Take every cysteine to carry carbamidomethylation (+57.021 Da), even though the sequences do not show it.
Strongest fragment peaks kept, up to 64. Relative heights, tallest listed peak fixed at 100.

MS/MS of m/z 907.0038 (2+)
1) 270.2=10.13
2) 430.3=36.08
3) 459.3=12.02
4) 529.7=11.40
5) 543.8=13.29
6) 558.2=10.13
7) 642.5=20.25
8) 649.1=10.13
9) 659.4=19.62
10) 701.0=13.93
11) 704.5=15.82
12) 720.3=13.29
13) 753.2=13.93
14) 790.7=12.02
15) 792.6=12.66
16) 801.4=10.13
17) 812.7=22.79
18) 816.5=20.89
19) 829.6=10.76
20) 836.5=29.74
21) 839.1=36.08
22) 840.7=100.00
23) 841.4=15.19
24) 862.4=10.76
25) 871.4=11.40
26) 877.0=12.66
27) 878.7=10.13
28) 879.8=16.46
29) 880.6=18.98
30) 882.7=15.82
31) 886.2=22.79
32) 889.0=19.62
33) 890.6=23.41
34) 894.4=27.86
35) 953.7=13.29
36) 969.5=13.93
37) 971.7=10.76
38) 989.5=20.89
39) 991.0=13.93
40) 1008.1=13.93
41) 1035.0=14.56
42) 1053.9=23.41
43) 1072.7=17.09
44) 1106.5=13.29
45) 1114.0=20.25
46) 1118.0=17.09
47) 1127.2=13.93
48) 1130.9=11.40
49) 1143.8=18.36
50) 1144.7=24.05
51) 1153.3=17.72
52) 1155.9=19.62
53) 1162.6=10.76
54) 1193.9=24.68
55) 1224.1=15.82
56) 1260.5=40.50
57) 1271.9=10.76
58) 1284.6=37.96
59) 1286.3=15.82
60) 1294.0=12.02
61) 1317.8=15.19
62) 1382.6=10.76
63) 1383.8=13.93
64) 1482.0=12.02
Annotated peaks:
430.3 y4
642.5 y6
701.0 y12^2
801.4 b7
1143.8 y10
1271.9 y11
1284.6 b11
1383.8 b12
Putative IDs:
1. LAEVEQMLQELVGVVR (0.90)
Modifications: none; Matched intensity: 14%; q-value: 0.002; Protein match: Uncharacterized protein (Tb03.25B21.30, Q57XK5); Position in protein: 124-139; Species: Trypanosoma brucei; Order not shown by the fragments: L1-V4, L8-E10, G13-R16

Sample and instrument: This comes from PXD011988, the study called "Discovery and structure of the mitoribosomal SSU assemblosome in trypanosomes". Sample from Trypanosoma brucei brucei TREU927. The sample: strain: TREU927; material: affinity-purified mitoribosomal small subunit assembly intermediate. Digestion of the proteins employed trypsin. The measurements were made on LTQ Orbitrap Elite. Fragment m/z values are accurate only to about 0.5.